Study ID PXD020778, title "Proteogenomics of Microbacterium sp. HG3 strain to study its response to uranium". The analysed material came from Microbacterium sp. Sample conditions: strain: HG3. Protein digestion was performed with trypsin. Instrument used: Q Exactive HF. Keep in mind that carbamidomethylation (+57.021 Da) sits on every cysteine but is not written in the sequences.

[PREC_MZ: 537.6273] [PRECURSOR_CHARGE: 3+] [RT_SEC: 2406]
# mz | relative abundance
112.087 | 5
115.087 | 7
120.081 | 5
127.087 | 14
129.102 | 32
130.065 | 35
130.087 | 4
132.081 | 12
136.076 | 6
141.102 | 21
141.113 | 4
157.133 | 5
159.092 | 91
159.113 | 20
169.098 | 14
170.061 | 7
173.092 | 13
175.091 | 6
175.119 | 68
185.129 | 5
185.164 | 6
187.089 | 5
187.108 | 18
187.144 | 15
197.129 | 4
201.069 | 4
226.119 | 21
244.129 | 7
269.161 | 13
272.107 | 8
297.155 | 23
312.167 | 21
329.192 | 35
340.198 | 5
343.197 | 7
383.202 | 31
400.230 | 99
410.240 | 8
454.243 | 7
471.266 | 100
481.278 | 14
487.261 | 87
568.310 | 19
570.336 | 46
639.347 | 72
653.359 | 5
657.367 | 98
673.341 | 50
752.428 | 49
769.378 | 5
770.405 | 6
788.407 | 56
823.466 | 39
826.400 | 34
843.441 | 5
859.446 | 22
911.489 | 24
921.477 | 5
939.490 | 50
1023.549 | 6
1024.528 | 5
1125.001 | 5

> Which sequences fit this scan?
KDVPAGALAMSVAPQR (confidence 99%)

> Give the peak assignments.
y4 at 471.266, y3 at 400.230, y6 at 657.367, b7 at 639.347, y1 at 175.119, y7 at 788.407, b8 at 752.428, y5 at 570.336, b9 at 823.466, y3-17 at 383.202, internal APQ at 297.155, y8 at 859.446, b2-18 at 226.119, internal PA-28 at 141.102, internal SV-28 at 159.113, b6 at 568.310, internal SV at 187.108, internal PA at 169.098, internal PAGALA at 481.278, internal PAGAL at 410.240, b3 at 343.197, b2 at 244.129, y4-17 at 454.243, y7-18 at 770.405, internal AL at 185.129, imm R-17 at 112.087, internal AL-28 at 157.133, internal VP at 197.129
Likely co-fragmented peptide: LTGREPDGLWSAPGR [z=3] - y3 at 329.192, y5 at 487.261, y6 at 673.341, b7 at 769.378, b8 at 826.400, y8 at 843.441, b9 at 939.490